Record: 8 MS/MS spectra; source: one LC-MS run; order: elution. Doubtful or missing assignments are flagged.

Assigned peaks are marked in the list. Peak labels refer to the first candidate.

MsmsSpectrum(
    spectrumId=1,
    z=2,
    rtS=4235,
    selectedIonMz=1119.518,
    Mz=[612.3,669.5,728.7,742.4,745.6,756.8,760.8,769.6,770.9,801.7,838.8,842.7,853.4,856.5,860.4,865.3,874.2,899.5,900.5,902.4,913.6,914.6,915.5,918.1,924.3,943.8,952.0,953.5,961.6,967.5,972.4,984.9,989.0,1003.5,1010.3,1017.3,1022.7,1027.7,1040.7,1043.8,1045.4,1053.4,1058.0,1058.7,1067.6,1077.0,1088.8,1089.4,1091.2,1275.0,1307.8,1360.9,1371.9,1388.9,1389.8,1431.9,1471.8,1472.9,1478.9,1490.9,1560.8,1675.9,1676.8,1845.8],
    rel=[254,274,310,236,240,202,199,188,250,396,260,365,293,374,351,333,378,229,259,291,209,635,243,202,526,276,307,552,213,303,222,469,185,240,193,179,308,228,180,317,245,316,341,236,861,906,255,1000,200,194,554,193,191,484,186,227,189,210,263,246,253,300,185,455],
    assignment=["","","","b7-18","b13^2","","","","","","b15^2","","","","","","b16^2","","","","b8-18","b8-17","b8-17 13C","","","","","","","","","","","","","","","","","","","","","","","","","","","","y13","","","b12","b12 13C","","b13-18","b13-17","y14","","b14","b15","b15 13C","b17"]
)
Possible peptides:
1. EVSSEEVK[+43.0058]EKEATADAVSAES [0.55]
2. EVSSEEVKEK[+43.0058]EATADAVSAES [0.35]
The fragments leave the site open.

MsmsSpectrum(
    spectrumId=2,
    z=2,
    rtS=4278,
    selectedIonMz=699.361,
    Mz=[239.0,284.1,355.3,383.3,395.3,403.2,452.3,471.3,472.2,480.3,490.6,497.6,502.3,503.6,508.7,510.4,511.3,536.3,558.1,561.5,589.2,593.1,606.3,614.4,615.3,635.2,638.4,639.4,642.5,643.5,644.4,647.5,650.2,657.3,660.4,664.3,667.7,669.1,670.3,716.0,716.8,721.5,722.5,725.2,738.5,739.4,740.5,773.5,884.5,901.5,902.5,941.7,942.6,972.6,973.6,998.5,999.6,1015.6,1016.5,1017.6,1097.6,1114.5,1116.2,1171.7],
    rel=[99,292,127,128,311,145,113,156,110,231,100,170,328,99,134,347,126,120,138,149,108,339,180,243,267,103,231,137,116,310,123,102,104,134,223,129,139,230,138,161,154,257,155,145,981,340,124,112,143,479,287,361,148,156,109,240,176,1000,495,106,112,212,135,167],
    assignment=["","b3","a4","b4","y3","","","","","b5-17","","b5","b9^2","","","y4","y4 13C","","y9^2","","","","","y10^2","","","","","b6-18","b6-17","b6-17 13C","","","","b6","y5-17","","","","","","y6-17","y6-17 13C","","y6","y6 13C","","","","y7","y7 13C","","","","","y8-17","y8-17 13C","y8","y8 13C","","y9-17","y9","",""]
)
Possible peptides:
1. VALVNYGK[+43.0058]DYGR [0.80]
2. other [0.20]

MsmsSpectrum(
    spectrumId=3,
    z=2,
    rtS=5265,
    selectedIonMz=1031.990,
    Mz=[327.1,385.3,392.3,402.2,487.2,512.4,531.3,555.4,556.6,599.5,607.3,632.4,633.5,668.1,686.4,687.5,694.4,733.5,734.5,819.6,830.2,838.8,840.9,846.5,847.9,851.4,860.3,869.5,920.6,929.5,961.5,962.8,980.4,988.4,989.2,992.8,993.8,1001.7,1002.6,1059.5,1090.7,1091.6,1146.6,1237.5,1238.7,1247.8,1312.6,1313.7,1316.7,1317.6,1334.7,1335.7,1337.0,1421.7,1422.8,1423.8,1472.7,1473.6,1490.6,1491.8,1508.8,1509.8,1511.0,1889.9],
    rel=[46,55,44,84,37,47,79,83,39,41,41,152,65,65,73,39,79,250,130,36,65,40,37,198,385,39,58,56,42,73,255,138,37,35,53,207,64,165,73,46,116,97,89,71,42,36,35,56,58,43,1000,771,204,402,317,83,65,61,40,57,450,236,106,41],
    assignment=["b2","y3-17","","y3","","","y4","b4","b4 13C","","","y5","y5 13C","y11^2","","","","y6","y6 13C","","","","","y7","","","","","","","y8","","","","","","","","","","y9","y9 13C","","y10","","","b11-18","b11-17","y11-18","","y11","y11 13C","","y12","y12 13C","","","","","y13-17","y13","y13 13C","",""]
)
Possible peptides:
1. YYGK[+43.0058]SSPFEDLTTENLR [0.90]
Formula: C91H135N23O32 | Bonds covered: 12 of 16

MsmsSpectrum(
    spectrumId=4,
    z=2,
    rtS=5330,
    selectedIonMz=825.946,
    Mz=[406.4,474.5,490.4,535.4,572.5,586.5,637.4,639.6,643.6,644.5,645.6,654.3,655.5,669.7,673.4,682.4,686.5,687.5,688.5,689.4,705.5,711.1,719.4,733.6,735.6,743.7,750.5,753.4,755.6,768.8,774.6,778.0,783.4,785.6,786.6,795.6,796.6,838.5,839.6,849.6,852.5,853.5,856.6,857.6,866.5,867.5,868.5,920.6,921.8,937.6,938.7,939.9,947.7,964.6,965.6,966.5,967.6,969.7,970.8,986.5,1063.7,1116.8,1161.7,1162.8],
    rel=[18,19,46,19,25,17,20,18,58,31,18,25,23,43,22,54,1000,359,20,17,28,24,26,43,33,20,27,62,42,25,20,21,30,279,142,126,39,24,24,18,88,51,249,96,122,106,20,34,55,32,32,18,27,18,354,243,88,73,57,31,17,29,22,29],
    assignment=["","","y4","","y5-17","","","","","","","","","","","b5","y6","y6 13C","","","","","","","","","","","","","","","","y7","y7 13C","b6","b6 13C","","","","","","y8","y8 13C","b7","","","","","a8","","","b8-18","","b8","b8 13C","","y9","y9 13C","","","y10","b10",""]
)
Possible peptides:
1. IYEEFLAVPVSK[+43.0058]GR [0.85]
2. other [0.15]
Formula: C76H119N19O22 | Bonds covered: 6 of 13

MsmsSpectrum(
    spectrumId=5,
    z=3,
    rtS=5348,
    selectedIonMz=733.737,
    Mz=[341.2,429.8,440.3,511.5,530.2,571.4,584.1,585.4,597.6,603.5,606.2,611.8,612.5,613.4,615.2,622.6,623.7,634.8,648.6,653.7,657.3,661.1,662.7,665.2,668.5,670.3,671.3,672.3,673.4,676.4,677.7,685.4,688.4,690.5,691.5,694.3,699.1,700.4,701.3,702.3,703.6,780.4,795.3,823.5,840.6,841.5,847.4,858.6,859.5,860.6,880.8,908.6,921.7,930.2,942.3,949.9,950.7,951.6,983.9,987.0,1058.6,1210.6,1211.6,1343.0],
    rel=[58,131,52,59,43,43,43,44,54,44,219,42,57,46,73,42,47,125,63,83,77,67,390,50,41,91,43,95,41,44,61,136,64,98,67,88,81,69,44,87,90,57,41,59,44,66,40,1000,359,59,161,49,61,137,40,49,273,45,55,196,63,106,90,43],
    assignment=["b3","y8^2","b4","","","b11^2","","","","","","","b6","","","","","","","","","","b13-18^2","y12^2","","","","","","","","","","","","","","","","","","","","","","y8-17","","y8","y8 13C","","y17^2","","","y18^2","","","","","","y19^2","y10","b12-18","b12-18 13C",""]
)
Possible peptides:
1. NIIVATGSDVK[+43.0058]SLPGVTIDEK [0.35]
2. other [0.65]

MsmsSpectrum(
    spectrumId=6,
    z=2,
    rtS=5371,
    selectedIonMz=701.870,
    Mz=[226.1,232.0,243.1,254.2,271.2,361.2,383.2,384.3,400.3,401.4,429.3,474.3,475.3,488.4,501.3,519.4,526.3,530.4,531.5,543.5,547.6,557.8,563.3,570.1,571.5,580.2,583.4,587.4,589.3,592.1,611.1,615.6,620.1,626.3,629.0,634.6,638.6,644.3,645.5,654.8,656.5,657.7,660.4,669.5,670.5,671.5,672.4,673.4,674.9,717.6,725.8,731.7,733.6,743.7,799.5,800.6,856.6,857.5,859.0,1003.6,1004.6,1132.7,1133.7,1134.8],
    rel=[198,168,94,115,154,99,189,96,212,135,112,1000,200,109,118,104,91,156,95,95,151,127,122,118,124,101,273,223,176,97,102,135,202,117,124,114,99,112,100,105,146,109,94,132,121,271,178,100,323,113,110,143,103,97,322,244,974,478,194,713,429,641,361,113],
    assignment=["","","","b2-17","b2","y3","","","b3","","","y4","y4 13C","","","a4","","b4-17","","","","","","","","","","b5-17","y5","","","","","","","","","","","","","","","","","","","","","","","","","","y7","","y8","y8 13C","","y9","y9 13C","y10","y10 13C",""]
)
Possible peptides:
1. K[+43.0058]VEFGLPDLEGR [0.45]
2. [+43.0058]-KVEFGLPDLEGR [0.45]
The fragments leave the site open.

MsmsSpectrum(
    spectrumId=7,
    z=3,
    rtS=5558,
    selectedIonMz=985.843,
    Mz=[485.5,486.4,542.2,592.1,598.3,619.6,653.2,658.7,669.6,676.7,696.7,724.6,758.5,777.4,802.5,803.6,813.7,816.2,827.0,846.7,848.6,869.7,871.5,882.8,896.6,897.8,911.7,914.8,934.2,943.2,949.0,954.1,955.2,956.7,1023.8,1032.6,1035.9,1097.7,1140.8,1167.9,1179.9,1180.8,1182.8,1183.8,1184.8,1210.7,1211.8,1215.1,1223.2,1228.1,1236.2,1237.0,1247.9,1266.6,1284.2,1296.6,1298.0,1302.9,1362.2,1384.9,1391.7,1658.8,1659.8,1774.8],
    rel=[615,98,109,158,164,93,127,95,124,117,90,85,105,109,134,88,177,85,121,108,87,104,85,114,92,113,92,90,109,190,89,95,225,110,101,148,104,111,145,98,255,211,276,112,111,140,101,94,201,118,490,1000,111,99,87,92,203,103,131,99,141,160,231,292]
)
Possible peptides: unknown

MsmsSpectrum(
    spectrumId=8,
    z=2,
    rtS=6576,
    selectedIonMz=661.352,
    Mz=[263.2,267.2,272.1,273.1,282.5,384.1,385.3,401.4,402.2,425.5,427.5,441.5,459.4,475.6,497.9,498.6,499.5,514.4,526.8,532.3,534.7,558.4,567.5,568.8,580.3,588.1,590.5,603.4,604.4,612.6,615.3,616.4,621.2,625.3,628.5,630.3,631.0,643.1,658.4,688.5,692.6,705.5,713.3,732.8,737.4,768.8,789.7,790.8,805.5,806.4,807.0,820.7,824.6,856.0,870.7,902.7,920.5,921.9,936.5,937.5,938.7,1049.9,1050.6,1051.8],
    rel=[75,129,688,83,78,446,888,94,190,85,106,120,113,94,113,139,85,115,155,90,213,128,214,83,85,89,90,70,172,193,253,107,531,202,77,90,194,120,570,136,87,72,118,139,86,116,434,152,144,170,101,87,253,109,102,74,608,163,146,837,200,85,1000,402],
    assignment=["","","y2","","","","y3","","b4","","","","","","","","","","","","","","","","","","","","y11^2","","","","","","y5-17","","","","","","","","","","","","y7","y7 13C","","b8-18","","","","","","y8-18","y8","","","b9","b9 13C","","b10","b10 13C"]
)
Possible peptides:
1. [+43.0058]-ATSVMGSFLLPR [0.90]
Formula: C58H96N16O17S | Bonds covered: 5 of 11

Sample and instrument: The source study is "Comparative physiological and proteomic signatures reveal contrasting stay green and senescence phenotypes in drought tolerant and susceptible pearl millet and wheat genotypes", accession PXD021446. The study's record names Triticum aestivum and [Pennisetum] glaucum subsp. monodii. Comparative physiological and proteomic study of drought stress responses in drought-tolerant and susceptible genotypes of pearl millet (843-22B, ICTP8203) and wheat (White Fife, TRI 5630). Roots, leaves and seeds were collected from well-watered control and drought-stressed plants with four biological replicates per condition to define stay-green and senescence proteome signatures. Sample conditions: extract: total protein, SDS-PAGE pre-fractionated, in-gel tryptic digest. The digestion used trypsin. Fragmentation was carried out by CID, with LTQ Orbitrap Elite as the instrument. The fragment scans are low resolution (about ±0.5 m/z).